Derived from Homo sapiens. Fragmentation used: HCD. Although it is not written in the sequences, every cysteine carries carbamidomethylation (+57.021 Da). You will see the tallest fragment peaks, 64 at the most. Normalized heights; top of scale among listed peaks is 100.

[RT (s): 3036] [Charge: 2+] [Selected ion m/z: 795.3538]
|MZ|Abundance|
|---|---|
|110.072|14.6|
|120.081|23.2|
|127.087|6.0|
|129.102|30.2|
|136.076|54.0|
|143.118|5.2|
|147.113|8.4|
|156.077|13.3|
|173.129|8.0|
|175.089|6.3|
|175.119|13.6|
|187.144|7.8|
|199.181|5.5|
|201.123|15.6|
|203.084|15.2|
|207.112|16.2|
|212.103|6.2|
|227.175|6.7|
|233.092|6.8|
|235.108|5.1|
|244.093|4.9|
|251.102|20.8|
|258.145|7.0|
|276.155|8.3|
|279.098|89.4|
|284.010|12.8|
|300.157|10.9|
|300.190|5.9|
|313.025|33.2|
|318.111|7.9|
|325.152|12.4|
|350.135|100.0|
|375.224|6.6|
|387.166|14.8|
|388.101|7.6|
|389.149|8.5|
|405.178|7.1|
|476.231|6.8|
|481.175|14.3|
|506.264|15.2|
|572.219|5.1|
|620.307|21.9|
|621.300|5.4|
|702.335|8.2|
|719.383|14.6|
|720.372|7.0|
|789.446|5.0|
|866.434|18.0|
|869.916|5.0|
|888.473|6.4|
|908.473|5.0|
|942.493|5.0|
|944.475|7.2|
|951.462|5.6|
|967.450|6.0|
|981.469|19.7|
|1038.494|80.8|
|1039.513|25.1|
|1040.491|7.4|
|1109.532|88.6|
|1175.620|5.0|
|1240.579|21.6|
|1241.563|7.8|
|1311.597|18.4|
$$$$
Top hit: YDAMAGDFVNMVEK (0.99)
Molecular formula: C69H104N16O23S2
Backbone bonds with an ion: 11 of 13
Neutral mass: 1588.693 Da
Residues whose order the peaks leave open: Y1-D2, D7-F8
Peaks accounted for: 147.113 y1; 276.155 y2; 375.224 y3; 506.264 y4; 620.307 y5; 719.383 y6; 981.469 y8; 1038.494 y9; 1109.532 y10; 1240.579 y11; 1311.597 y12; 279.098 b2; 350.135 b3; 481.175 b4; 129.102 y1-H2O; 258.145 y2-H2O; 251.102 a2; 175.089 internal AM-CO; 203.084 internal AM; 244.093 internal AGD; 318.111 internal DAM; 389.149 internal DAMA; 120.081 immonium F; 136.076 immonium Y